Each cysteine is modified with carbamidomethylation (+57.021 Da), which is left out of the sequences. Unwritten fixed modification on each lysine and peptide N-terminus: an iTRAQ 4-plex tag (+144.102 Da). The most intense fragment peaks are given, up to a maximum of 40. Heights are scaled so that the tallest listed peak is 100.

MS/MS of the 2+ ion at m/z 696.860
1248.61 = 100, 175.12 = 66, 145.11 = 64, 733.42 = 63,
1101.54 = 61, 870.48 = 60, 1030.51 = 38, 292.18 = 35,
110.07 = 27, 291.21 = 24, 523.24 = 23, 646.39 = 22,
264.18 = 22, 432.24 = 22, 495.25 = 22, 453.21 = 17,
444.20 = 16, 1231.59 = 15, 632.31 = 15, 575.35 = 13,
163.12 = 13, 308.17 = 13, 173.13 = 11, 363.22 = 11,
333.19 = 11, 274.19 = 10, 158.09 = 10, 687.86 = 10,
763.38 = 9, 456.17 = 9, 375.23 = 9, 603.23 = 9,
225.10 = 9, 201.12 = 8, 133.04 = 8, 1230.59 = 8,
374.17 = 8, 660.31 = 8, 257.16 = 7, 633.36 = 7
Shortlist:
1) FACHSASLTVR (confidence 99%)
Measured neutral mass: 1391.705 Da | Residues the ladder does not order: none
Fragment annotation: 110.07 = imm(H), 133.04 = imm(C(cam)), 145.11 = tag ion, 158.09 = y1-NH3, 173.13 = internal-SL-CO, 175.12 = y1, 201.12 = internal-SL, 225.10 = internal-HS, 257.16 = y2-NH3, 264.18 = a1, 274.19 = y2, 292.18 = b1, 363.22 = b2, 374.17 = b5++, 375.23 = y3, 444.20 = b7-H2O++, 453.21 = b7++, 456.17 = internal-ACHS, 495.25 = a3, 523.24 = b3, 575.35 = y5, 632.31 = a4, 646.39 = y6, 660.31 = b4, 687.86 = precursor-H2O++, 733.42 = y7, 870.48 = y8, 1030.51 = y9, 1101.54 = y10

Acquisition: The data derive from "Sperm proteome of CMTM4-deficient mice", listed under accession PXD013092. The sample analysed here came from Mus musculus. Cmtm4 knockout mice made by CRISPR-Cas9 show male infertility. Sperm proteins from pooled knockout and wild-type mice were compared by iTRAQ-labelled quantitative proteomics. Cleavage enzyme: trypsin. MS instrument: Q Exactive.